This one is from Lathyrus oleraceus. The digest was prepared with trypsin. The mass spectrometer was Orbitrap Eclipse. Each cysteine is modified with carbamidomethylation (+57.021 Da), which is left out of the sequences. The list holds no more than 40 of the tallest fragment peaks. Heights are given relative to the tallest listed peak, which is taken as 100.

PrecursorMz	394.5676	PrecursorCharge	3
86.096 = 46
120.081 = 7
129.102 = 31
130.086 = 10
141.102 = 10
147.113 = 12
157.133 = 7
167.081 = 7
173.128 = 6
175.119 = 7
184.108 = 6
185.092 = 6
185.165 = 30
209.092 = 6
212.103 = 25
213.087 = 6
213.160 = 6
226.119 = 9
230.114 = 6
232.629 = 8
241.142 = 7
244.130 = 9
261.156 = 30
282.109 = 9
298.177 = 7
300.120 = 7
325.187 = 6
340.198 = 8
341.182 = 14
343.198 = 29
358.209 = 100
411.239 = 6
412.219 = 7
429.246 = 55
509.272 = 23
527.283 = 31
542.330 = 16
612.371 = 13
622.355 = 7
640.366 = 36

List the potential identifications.
KVDPSLIAPNK (0.99)

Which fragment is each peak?
358.209 y3, 429.246 y4, 86.096 Imm-L/I, 640.366 b6, 129.102 y1-H2O, 527.283 b5, 261.156 y2, 343.198 b3, 212.103 internal PN, 509.272 b5-H2O, 542.330 y5, 341.182 y3-NH3, 612.371 a6, 147.113 y1, 130.086 y1-NH3, 282.109 internal DPS-H2O, 244.130 y2-NH3, 340.198 y3-H2O, 622.355 b6-H2O, 298.177 internal PSL, 300.120 internal DPS, 412.219 y4-NH3, 167.081 internal PS-H2O, 185.092 internal PS, 213.087 internal DP, 325.187 b3-H2O, 184.108 internal PN-CO

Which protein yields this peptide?
Protein Ycf2 (ycf2, D5MAH4, Pisum sativum), residues 1333 to 1343; the same sequence is also encoded elsewhere (other genes: 1).

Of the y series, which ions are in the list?
y1, y2, y3, y4 and y5.

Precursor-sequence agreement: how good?
Since the calculated m/z is 394.5678, the error works out to -0.5 ppm.